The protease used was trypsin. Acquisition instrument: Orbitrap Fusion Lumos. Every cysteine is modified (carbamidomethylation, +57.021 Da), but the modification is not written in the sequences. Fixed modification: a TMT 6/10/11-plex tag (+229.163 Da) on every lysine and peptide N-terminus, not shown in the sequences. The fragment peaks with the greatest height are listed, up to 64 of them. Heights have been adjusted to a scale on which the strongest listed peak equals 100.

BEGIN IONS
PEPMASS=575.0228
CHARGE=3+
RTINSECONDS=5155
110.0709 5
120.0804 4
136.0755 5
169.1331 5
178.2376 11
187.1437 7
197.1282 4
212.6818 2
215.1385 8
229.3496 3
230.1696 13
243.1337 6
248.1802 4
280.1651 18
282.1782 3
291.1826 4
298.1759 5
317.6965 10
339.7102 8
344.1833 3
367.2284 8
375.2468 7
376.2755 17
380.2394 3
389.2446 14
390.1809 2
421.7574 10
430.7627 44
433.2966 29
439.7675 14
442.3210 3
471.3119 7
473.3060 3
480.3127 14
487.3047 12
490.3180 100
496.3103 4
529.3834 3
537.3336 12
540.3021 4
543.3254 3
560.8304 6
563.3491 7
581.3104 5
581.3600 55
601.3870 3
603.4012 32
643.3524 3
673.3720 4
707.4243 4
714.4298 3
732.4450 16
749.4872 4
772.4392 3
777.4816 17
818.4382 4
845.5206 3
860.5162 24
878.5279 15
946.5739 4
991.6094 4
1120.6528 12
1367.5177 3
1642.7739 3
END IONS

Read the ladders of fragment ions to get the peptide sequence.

The precursor's neutral mass is 1722.047 Da, given m/z 575.0228 and charge 3+.

y series, read from the C-terminus, starting from water plus a proton (19.018):
y1 376.2755: +357.2577 = K(+229.16)
y2 433.2966: +57.0211 = G
y3 490.3180: +57.0214 = G
y4 603.4012: +113.0832 = L/I
y5 732.4450: +129.0438 = E
y6 845.5206: +113.0756 = L/I
y7 946.5739: +101.0533 = T
Delta (MH+ - last y): 776.48 = an unresolved gap

b ladder, starting at 1.007 for a proton, read from the N-terminus:
b1 367.2284: +366.2211 = H with the terminal +229.16
b2 480.3127: +113.0843 = L/I
b3 581.3600: +101.0473 = T
b5 777.4816: +196.1216 = a gap, perhaps P + V
b6 878.5279: +101.0463 = T
b7 991.6094: +113.0815 = L/I
b8 1120.6528: +129.0434 = E

Putting the steps together: HLT[196.1216 Da]TLELGGK. This is not a full sequence. I and L are not distinguished.

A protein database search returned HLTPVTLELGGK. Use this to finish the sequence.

196.1216 = PV (calculated 196.121)
Calculated mass 1722.045 Da; observed 1722.047 Da.

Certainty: 0.99
Peak assignments: {"y1": 376.2755, "y2": 433.2966, "y3": 490.3180, "y4": 603.4012, "y5": 732.4450, "y6": 845.5206, "y7": 946.5739, "b1": 367.2284, "b2": 480.3127, "b3": 581.3600, "b3²⁺": 291.1826, "b4²⁺": 339.7102, "b5": 777.4816, "b5²⁺": 389.2446, "b6": 878.5279, "b6²⁺": 439.7675, "b7": 991.6094, "b7²⁺": 496.3103, "b8": 1120.6528, "b8²⁺": 560.8304, "y5-H2O": 714.4298, "b3-H2O": 563.3491, "b3-H2O²⁺": 282.1782, "b5-H2O²⁺": 380.2394, "b6-H2O": 860.5162, "b6-H2O²⁺": 430.7627, "b7-H2O²⁺": 487.3047, "a5": 749.4872, "internal-PV-CO": 169.1331, "internal-LT-CO": 187.1437, "internal-PV": 197.1282, "internal-LT": 215.1385, "internal-LE": 243.1337, "internal-TPV-H2O": 280.1651, "internal-TPV": 298.1759, "internal-TLE": 344.1833, "internal-PVTLE": 540.3021, "immonium H": 110.0709, "tag ion": 230.1696}